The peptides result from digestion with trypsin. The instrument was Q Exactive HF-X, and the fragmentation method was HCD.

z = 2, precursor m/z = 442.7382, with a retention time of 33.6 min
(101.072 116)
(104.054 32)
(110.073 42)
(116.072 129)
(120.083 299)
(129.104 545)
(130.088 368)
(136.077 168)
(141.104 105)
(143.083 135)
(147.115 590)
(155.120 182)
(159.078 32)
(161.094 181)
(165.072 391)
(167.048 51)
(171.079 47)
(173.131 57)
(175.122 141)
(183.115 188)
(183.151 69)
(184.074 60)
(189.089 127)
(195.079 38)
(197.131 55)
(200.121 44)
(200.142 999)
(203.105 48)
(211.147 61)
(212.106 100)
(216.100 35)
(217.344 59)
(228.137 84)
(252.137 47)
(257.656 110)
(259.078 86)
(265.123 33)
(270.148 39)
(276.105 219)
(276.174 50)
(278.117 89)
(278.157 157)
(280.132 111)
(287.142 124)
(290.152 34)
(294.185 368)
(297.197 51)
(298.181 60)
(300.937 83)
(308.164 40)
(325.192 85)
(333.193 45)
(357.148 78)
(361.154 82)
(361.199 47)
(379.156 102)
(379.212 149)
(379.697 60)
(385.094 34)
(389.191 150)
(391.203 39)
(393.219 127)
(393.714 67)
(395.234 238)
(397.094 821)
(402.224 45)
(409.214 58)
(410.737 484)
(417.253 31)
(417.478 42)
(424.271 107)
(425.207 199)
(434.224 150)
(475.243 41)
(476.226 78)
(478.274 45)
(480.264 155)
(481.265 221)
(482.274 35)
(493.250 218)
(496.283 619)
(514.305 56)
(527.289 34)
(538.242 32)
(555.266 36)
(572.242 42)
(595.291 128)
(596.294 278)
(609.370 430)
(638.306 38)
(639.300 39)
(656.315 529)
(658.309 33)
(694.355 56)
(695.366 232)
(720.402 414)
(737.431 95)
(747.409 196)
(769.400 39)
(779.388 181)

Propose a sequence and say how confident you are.
1. M[Oxidation]QITTFK (99%)

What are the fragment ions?
101.072 = Imm-Q, 104.054 = Imm-M, 120.083 = Imm-F, 129.104 = y(1)-18, 130.088 = y(1)-17, 147.115 = y(1), 212.106 = b(2)-64, 259.078 = b(2)-17, 276.105 = b(2), 276.174 = y(2)-18, 294.185 = y(2), 325.192 = b(3)-64, 361.199 = a(3), 389.191 = b(3), 395.234 = y(3), 410.737 = precursor-64^2+, 434.224 = precursor-17^2+, 478.274 = y(4)-18, 496.283 = y(4), 527.289 = b(5)-64, 609.370 = y(5), 720.402 = y(6)-17, 737.431 = y(6)
Probable second peptide in the scan: NIYNTMK (2+, m/z 442.23): 228.137 = b(2), 278.157 = y(2), 391.203 = b(3), 493.250 = y(4), 656.315 = y(5), 769.400 = y(6)